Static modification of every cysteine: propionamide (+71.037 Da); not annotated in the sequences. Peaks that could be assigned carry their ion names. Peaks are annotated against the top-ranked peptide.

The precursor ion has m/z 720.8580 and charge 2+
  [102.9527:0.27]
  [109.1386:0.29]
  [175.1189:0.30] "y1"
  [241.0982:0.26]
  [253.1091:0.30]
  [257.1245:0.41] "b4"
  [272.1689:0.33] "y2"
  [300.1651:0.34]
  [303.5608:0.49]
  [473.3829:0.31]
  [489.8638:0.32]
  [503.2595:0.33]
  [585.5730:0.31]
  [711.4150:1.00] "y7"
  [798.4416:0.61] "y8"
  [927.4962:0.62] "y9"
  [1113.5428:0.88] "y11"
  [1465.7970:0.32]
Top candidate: AGAGAGEESPAASLPR
Certainty: 90%
Mods: none
Formula: C59H97N19O23
Calculated monoisotopic mass: 1439.7005 Da
Error: +0.7 ppm
Share of listed intensity explained: 54%
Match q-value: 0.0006
Protein: Membrane-associated progesterone receptor component 1 (PGRMC2, F6QJJ8)
Location: 106-121
Species: Bos taurus
Peptide ends: one end was not made by the enzyme

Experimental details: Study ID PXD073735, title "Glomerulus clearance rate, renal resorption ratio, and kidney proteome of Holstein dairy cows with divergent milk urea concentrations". Organism(s): Bos taurus. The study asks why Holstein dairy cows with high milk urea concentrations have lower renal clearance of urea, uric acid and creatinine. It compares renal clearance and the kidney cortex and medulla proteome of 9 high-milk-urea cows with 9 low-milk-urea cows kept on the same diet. Recorded for this sample: strain: German Holstein; material: kidney cortex and medulla; medium: total mixed ration, 15% crude protein. The digestion used trypsin. For these measurements the instrument was Q Exactive HF.